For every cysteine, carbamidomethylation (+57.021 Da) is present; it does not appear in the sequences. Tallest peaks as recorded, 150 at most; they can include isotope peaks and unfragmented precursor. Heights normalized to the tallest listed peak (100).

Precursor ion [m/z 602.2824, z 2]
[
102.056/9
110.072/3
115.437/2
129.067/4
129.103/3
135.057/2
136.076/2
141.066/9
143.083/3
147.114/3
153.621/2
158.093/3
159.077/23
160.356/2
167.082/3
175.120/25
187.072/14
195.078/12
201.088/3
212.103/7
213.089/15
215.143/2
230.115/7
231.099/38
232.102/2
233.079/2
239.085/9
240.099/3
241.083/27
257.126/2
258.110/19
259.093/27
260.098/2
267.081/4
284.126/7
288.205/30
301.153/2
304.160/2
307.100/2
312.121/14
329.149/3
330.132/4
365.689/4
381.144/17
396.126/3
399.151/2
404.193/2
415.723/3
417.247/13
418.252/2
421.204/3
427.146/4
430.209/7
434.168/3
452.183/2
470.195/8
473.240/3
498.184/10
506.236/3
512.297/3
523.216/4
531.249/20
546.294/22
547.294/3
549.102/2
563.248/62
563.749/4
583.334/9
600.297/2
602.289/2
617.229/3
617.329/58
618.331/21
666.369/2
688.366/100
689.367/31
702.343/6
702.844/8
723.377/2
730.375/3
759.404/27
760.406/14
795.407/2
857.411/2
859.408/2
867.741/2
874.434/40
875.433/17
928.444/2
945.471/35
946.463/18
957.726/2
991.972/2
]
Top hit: EEAN[Deamidated]AAAEEIR
Probability: 99%
Mods: deamidation on N4
Chemical formula: C48H78N14O22
Share of listed intensity explained: 67%
Cleavages seen: 9 of 10
Protein match: tRNA pseudouridine(38/39) synthase (PUS3, Q9BZE2)
Protein positions: 149-159
Residues whose order the peaks leave open: none
Annotated peaks:
a(1)+: 102.056
internal AA: 143.083
y(1)-NH3+: 158.093
internal AN[Deamidated]-CO: 159.077
y(1)+: 175.120
internal AN[Deamidated]: 187.072
internal EA: 201.088
a(2)+: 231.099
a(2)+ isotope: 232.102
b(2)-H2O+: 241.083
internal AN[Deamidated]A: 258.110
b(2)+: 259.093
b(2)+ isotope: 260.098
y(2)+: 288.205
b(3)-H2O+: 312.121
internal AN[Deamidated]AA: 329.149
b(3)+: 330.132
y(3)+: 417.247
y(3)+ isotope: 418.252
b(4)-H2O+: 427.146
y(9)++: 473.240
b(5)-H2O+: 498.184
y(4)+: 546.294
y(4)+ isotope: 547.294
y(5)-NH3+: 600.297
y(5)+: 617.329
y(5)+ isotope: 618.331
y(6)+: 688.366
y(6)+ isotope: 689.367
y(7)+: 759.404
y(7)+ isotope: 760.406
y(8)-NH3+: 857.411
y(8)+: 874.434
y(8)+ isotope: 875.433
y(9)-NH3+: 928.444
y(9)+: 945.471

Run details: Material from Homo sapiens was analysed. Sample details: method: Q Exactive, LC-MS/MS. Protease used: trypsin. These are HCD spectra.